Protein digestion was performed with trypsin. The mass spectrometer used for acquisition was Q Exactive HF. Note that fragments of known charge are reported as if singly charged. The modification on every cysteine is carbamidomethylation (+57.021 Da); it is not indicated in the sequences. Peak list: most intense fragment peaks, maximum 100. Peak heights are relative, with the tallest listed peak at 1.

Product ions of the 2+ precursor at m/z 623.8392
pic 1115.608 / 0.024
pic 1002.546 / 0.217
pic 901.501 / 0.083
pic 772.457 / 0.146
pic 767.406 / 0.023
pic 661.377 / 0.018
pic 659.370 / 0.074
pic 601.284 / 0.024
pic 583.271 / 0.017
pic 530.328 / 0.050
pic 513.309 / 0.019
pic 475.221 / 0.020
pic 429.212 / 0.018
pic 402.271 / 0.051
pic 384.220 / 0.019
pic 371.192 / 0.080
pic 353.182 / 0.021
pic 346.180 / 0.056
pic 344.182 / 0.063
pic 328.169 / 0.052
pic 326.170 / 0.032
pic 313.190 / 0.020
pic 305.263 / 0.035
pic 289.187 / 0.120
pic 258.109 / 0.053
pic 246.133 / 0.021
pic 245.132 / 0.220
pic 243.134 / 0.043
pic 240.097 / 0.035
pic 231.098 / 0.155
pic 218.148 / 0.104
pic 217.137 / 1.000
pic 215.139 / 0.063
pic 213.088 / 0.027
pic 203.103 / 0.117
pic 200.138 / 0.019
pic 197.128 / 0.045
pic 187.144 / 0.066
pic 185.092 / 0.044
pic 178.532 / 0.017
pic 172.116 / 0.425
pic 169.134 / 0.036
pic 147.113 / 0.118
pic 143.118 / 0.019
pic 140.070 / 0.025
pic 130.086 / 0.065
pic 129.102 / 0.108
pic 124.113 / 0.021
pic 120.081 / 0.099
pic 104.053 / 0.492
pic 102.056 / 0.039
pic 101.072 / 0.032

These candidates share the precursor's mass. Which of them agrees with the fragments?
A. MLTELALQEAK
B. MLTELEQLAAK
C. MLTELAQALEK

Candidate B: MLTELEQLAAK.

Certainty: confident
Peak labels:
217.14,a2
104.05,M immonium
245.13,b2
1002.55,y9
231.10,int TE
772.46,y7
289.19,y3
147.11,y1
203.10,int TE-CO
129.10,y1-H2O
218.15,y2
901.50,y8
371.19,int LEQ
659.37,y6
187.14,int LT-CO
130.09,y1-NH3
344.18,int LTE
215.14,int LT
346.18,b3
258.11,int EQ
328.17,b3-H2O
402.27,y4
530.33,y5
197.13,int LT-H2O
243.13,int EL
102.06,E immonium
240.10,int EQ-H2O
326.17,int LTE-H2O
101.07,Q immonium
213.09,int TE-H2O
353.18,int LEQ-H2O
475.22,b4
200.14,y2-H2O